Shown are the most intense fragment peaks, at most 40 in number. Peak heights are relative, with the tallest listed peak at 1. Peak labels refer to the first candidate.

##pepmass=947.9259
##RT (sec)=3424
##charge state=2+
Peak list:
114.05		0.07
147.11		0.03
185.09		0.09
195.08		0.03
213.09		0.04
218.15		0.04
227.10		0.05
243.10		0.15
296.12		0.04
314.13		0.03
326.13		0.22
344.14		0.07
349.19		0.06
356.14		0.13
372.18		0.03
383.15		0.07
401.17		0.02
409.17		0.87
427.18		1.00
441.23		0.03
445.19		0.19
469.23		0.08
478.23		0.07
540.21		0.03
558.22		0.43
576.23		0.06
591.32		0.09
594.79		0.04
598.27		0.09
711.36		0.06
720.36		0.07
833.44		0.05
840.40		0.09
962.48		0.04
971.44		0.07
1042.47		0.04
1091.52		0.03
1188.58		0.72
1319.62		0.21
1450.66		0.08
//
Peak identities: 147.11 [y1], 218.15 [y2], 349.19 [y3], 478.23 [y4], 591.32 [y5], 720.36 [y6], 833.44 [y7], 962.48 [y8], 1091.52 [y9], 1188.58 [y10], 594.79 [y10(2+)], 1319.62 [y11], 1450.66 [y12], 114.05 [b1], 243.10 [b2], 344.14 [b3], 445.19 [b4], 576.23 [b5], 326.13 [b3-H2O], 427.18 [b4-H2O], 558.22 [b5-H2O], 227.10 [PE internal], 356.14 [PEE internal], 372.18 [EEI internal], 469.23 [PEEI internal], 598.27 [PEEIE internal], 711.36 [PEEIEL internal]
Top hit: [Acetyl]-AETTMMPEEIELEMAK (confidence 0.99)
Formula: C79H131N17O30S3; Backbone bonds with an ion: 15 of 15; Taxon: Homo sapiens; Neutral mass: 1893.837 Da

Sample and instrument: Biological source: Homo sapiens. Which fragmentation method? HCD.